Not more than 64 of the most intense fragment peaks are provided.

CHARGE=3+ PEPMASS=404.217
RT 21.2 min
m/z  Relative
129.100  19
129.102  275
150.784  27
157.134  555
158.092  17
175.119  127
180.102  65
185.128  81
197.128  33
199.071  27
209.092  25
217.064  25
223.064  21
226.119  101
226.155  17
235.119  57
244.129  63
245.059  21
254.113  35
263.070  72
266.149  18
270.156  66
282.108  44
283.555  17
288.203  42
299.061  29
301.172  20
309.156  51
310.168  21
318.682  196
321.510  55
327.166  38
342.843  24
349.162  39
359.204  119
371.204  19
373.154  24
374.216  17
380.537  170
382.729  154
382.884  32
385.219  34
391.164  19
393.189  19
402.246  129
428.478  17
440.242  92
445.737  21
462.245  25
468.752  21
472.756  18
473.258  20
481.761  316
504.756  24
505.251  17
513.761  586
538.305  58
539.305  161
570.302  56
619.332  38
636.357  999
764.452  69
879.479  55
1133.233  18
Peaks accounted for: 157.13 a2, 158.09 y1-NH3, 175.12 y1, 185.13 b2, 226.16 int. KP, 235.12 int. PH, 244.13 int. DK, 263.07 int. M(ox)D, 270.16 y4^2, 288.20 y2, 310.17 y5-NH3^2, 318.68 y5^2, 342.84 y8^3, 349.16 int. PHN, 374.22 y6-NH3^2, 380.54 y9^3, 382.73 y6^2, 382.88 p-CH4SO^3, 385.22 y3-NH3, 391.16 int. M(ox)DK, 402.25 y3, 440.24 y7^2, 462.25 int. PHNI, 481.76 y8-CH4SO^2, 504.76 y8-H2O^2, 505.25 y8-NH3^2, 513.76 y8^2, 538.31 y9-CH4SO^2, 539.31 y4, 570.30 y9^2, 619.33 y5-NH3, 636.36 y5, 764.45 y6, 879.48 y7
Assignment: ALM(ox)DKPHNIR, high, 99%
Mods: oxidation on M3
Share of listed intensity explained: 78%
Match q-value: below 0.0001
Species: Chlamydomonas reinhardtii
Observed mass: 1209.629 Da

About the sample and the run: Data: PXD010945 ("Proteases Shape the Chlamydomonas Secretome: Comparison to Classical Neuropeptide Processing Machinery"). Sample source (organism): Chlamydomonas reinhardtii. Conditions of this sample: material: soluble secretome of mating gametes; extract: SDS-PAGE gel slice, tryptic digest. Digested with trypsin. Acquisition instrument: Orbitrap Fusion.